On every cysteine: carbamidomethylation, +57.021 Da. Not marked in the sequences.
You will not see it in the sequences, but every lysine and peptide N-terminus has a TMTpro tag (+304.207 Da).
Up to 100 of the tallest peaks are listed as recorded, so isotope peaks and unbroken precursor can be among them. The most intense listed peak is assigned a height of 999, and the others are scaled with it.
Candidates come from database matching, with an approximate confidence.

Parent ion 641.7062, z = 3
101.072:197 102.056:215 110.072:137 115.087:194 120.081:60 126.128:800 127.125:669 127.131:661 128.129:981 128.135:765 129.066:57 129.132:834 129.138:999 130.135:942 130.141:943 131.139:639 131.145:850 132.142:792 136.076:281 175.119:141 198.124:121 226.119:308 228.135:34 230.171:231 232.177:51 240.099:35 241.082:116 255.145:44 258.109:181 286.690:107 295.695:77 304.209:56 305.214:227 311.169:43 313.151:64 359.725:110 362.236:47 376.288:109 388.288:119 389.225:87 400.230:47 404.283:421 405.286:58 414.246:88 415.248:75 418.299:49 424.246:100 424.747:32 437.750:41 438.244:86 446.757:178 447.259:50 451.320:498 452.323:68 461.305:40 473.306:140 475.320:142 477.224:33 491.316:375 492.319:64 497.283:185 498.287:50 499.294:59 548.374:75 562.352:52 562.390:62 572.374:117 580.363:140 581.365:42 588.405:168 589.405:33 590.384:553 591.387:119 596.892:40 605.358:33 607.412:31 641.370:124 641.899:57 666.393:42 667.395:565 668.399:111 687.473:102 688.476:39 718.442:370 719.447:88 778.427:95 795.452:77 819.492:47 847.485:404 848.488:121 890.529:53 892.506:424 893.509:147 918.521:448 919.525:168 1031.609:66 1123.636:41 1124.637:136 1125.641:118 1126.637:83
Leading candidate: VSVQEAIPQSEK - 0.99
Molecular formula: C72[13C]14H145N17[15N]4O27 | Monoisotopic mass: 1922.0970 Da | Cleavages seen: 11 of 11 | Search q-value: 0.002 | Precursor neutral mass: 1922.097 Da | Specificity: one end was not made by the enzyme | Stretches of unproven order: none
Assignments: imm(Q) (101.072); imm(E) (102.056); tag reporter (126.128); tag reporter (127.125); tag reporter (127.131); tag reporter (128.129); tag reporter (128.135); tag reporter (129.132); tag reporter (129.138); tag reporter (130.135); tag reporter (130.141); tag reporter (131.139); tag reporter (131.145); tag reporter (132.142); PQ-CO internal (198.124); PQ internal (226.119); VQ internal (228.135); QE-H2O internal (240.099); QE internal (258.109); intact tag (305.214); PQS internal (313.151); a(1)+ (376.288); y(4)-H2O++ (389.225); b(1)+ (404.283); b(1)+ 13C (405.286); y(5)-H2O++ (437.750); y(5)-NH3++ (438.244); y(5)++ (446.757); y(5)++ 13C (447.259); y(1)+ (451.320); y(1)+ 13C (452.323); b(2)-H2O+ (473.306); b(2)+ (491.316); b(2)+ 13C (492.319); y(2)-H2O+ (562.352); a(3)+ (562.390); b(3)-H2O+ (572.374); y(2)+ (580.363); y(2)+ 13C (581.365); b(3)+ (590.384); b(3)+ 13C (591.387); y(3)+ (667.395); y(3)+ 13C (668.399); b(4)+ (718.442); b(4)+ 13C (719.447); y(4)-NH3+ (778.427); y(4)+ (795.452); a(5)+ (819.492); b(5)+ (847.485); b(5)+ 13C (848.488); a(6)+ (890.529); y(5)+ (892.506); y(5)+ 13C (893.509); b(6)+ (918.521); b(6)+ 13C (919.525); b(7)+ (1031.609)

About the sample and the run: Sample origin: Arabidopsis thaliana. Conditions of this sample: material: seedlings; medium: MS solid medium. Protease for the digest: trypsin. Measured on Q Exactive HF (HCD).